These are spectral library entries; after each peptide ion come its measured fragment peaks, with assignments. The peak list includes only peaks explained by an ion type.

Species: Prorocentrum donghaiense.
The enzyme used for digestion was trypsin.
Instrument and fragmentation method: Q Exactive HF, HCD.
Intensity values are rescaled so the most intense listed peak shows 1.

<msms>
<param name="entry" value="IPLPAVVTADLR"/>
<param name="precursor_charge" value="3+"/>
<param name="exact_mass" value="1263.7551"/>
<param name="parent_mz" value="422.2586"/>
<mz>141.102 145.097 169.096 173.092 173.128 175.119 183.149 201.123 211.144 268.165 288.202 324.228 379.234 381.248 403.230 474.264 478.300 492.315 563.392 575.311 591.383 674.380</mz>
<intensity>0.07 0.08 0.23 0.06 0.08 0.24 0.17 0.07 0.21 0.24 1.00 0.08 0.12 0.09 0.15 0.15 0.16 0.15 0.07 0.41 0.16 0.09</intensity>
<assignment>"internal PA-28" "internal TA-28" "internal PA" "internal TA" "internal VT-28" "y(1)" "a(2)" "internal VT" "b(2)" "internal PAV" "y(2)" "b(3)" "internal PLPA" "internal LPAV" "y(3)" "y(4)" "internal PLPAV" "b(5)" "a(6)" "y(5)" "b(6)" "y(6)"</assignment>
</msms>
Certainty: almost certain, 99%

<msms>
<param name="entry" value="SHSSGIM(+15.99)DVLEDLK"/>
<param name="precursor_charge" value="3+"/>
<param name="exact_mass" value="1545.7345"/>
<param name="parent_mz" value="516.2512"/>
<mz>102.055 104.053 110.071 129.102 130.086 147.113 225.098 260.196 358.161 456.182 569.265 617.350</mz>
<intensity>0.60 0.27 0.30 1.00 0.50 0.85 0.35 0.54 0.29 0.27 0.51 0.47</intensity>
<assignment>"imm E" "imm M" "imm H" "y(1)-18" "y(1)-17" "y(1)" "b(2)" "y(2)" "internal LED" "b(5)" "b(6)" "y(5)"</assignment>
</msms>
Certainty: almost certain, 99%

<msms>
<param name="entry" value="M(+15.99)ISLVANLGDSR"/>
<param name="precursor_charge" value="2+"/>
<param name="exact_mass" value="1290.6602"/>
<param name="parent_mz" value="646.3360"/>
<mz>104.054 173.128 175.119 197.128 201.124 233.131 261.126 262.151 330.149 348.158 443.234 661.323 732.360 831.427 944.511 1031.545</mz>
<intensity>0.08 0.14 0.33 0.12 0.10 1.00 0.37 0.50 0.17 0.18 0.09 0.11 0.39 0.33 0.18 0.58</intensity>
<assignment>"imm M" "internal IS-28" "y(1)" "b(2)-64" "internal IS" "a(2)" "b(2)" "y(2)" "b(3)-18" "b(3)" "b(4)-18" "y(6)" "y(7)" "y(8)" "y(9)" "y(10)"</assignment>
</msms>
Certainty: almost certain, 99%

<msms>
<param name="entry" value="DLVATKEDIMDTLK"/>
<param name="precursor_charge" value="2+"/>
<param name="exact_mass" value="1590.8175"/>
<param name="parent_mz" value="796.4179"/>
<mz>102.055 104.053 129.102 130.086 143.118 147.113 171.113 173.092 201.123 229.118 230.149 260.196 328.185 361.244 399.224 476.272 500.270 607.309 720.397 835.417 872.421 964.468 1092.555 1193.598 1264.643</mz>
<intensity>0.06 0.03 0.54 0.21 0.03 0.35 0.05 0.06 0.65 1.00 0.11 0.12 0.33 0.13 0.10 0.07 0.06 0.09 0.09 0.08 0.03 0.22 0.13 0.13 0.16</intensity>
<assignment>"imm E" "imm M" "y(1)-18" "y(1)-17" "internal VA-28" "y(1)" "internal VA" "internal AT" "a(2)" "b(2)" "internal TK" "y(2)" "b(3)" "y(3)" "b(4)" "y(4)" "b(5)" "y(5)" "y(6)" "y(7)" "b(8)" "y(8)" "y(9)" "y(10)" "y(11)"</assignment>
</msms>
Certainty: almost certain, 99%

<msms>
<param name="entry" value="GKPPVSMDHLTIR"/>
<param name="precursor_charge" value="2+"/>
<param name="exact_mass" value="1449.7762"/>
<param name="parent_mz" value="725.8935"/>
<mz>104.053 169.097 169.133 175.119 186.123 195.112 197.128 266.149 283.176 294.180 584.809 627.277 633.336 639.392 754.421 885.458 972.492 1071.563 1168.611 1265.668</mz>
<intensity>0.67 0.15 0.35 0.83 0.44 0.16 0.22 0.29 0.19 0.26 0.30 0.31 1.00 0.82 0.17 0.15 0.61 0.29 0.87 0.28</intensity>
<assignment>"imm M" "b(2)-17" "internal PV-28" "y(1)" "b(2)" "internal PP" "internal PV" "b(3)-17" "b(3)" "internal PPV" "y(10)(2+)" "internal PPVSMD" "y(11)(2+)" "y(5)" "y(6)" "y(7)" "y(8)" "y(9)" "y(10)" "y(11)"</assignment>
</msms>
Certainty: almost certain, 99%

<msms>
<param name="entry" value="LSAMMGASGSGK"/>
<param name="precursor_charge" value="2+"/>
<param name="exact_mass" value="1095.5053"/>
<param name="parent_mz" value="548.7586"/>
<mz>104.053 129.102 130.086 147.112 173.128 183.112 201.123 204.134 254.149 272.159 290.115 291.166 348.186 435.219 506.257 563.276 694.316 825.354 896.391 983.425</mz>
<intensity>0.31 0.68 0.19 0.57 0.62 0.70 0.38 0.15 0.90 0.37 0.14 0.15 0.24 0.36 0.15 1.00 0.82 0.34 0.42 0.27</intensity>
<assignment>"imm M" "y(1)-18" "y(1)-17" "y(1)" "a(2)" "b(2)-18" "b(2)" "y(2)" "b(3)-18" "b(3)" "internal SAM" "y(3)" "y(4)" "y(5)" "y(6)" "y(7)" "y(8)" "y(9)" "y(10)" "y(11)"</assignment>
</msms>
Certainty: almost certain, 99%